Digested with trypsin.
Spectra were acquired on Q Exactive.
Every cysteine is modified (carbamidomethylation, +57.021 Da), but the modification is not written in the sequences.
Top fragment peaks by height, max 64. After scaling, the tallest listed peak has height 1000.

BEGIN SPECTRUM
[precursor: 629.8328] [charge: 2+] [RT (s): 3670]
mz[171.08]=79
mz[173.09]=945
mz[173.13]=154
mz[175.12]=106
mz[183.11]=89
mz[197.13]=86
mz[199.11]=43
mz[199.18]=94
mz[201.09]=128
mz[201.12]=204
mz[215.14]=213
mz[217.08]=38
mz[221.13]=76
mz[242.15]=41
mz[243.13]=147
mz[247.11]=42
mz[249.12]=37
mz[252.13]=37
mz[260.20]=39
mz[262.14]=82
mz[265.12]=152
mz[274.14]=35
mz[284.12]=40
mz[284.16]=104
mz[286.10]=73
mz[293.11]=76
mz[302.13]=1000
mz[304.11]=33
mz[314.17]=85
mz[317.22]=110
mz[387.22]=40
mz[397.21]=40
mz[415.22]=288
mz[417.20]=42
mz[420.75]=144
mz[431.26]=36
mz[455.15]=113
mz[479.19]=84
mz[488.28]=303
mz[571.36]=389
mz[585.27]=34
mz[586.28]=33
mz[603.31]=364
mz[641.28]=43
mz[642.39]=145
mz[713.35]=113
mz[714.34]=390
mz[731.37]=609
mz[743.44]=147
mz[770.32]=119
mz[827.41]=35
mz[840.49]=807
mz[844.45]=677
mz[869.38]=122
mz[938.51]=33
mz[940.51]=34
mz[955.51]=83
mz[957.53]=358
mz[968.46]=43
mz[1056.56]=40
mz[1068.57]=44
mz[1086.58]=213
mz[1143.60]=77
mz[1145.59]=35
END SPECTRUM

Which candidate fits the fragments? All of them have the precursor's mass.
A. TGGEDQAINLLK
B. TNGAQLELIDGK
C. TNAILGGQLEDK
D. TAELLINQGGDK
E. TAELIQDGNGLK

E
Matching the b and y ions to the spectrum gives 1 for A, 3 for B, 1 for C, 9 for D and 12 for E.

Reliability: 99%
Peak assignments: {"y2": 260.20, "y3": 317.22, "y4": 431.26, "y5": 488.28, "y6": 603.31, "y7": 731.37, "y8": 844.45, "y9": 957.53, "y10": 1086.58, "b2": 173.09, "b3": 302.13, "b4": 415.22, "y6-NH3": 586.28, "y7-H2O": 713.35, "y7-NH3": 714.34, "y9-NH3": 940.51, "y10-H2O": 1068.57, "b3-H2O": 284.12, "b4-H2O": 397.21, "a3": 274.14, "a4": 387.22, "internal AE": 201.09, "internal EL-CO": 215.14, "internal IQ": 242.15, "internal EL": 243.13, "internal AEL": 314.17}